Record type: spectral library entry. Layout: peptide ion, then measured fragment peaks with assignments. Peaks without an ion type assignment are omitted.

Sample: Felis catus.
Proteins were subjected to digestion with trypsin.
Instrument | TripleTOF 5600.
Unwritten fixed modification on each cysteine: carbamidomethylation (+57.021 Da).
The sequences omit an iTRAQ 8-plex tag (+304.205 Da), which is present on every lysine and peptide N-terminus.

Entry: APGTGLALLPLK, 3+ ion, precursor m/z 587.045
305.211[23.0] cleaved tag; 313.148[6.5] int(PGTG); 376.247[100.0] b1; 451.313[80.7] y1; 564.396[19.8] y2;
661.456[65.1] y3; 670.383[14.3] b5-H2O; 688.393[95.7] b5; 801.469[7.8] b6; 872.516[52.6] b7;
985.585[9.6] b8
Estimated probability: 0.99

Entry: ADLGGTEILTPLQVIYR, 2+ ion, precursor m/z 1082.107
136.075[6.2] immonium Y; 175.118[17.1] y1; 305.211[8.9] cleaved tag; 338.182[5.5] y2; 339.200[11.0] int(PLQ);
376.247[54.8] b1; 451.266[7.0] y3; 491.278[100.0] b2; 551.354[6.9] int(PLQVI); 604.354[26.7] b3;
661.375[14.8] b4; 718.405[8.1] b5; 819.458[7.5] b6; 888.539[35.7] y7; 948.484[19.7] b7;
989.575[16.6] y8; 1061.571[13.8] b8; 1102.679[12.8] y9; 1174.659[9.9] b9; 1215.761[15.8] y10;
1257.687[6.5] b10-H2O
Estimated probability: 0.90